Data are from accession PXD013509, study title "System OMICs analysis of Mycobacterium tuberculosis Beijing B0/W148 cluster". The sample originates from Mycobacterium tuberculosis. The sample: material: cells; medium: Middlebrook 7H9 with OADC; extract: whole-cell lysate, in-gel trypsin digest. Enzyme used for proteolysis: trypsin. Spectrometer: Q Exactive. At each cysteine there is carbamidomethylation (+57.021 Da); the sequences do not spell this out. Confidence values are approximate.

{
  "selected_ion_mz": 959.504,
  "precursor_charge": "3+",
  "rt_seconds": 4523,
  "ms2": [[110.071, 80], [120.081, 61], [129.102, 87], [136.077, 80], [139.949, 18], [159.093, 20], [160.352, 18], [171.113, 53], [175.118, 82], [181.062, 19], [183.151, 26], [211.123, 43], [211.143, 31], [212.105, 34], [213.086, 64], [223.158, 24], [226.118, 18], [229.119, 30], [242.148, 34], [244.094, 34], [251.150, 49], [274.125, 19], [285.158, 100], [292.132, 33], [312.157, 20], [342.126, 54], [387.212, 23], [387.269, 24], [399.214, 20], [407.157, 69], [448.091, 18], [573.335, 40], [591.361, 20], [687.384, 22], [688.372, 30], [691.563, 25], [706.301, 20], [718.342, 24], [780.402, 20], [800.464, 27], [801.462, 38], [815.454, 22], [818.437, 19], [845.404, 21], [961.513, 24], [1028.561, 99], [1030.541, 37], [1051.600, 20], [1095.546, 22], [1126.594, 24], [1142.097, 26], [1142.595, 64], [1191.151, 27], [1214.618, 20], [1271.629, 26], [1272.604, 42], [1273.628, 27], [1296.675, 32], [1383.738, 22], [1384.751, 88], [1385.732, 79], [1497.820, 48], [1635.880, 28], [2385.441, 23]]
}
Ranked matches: {"LGNPDEYGALVLHIIENPMLNGEVIR": "90%"}
Modified residues: none
Formula: C128H206N34O39S
Calculated monoisotopic mass: 2875.4902 Da
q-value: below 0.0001
Species: Mycobacterium tuberculosis
Observed mass: 2875.490 Da
Stretches of unproven order: L1-G2, P4-H13, P18-M19, G22-E23, V24-I25
Peaks accounted for: 285.16 b3; 1028.56 y9; 1384.75 y12; 175.12 y1; 136.08 imm(Y); 110.07 imm(H); 1142.60 y10; 342.13 internal-PDE; 171.11 b2; 1497.82 y13; 573.34 y5; 242.15 internal-GAL; 1296.68 y23 2+; 800.46 y7; 1271.63 y11; 387.27 y3; 687.38 y6; 1095.55 b20 2+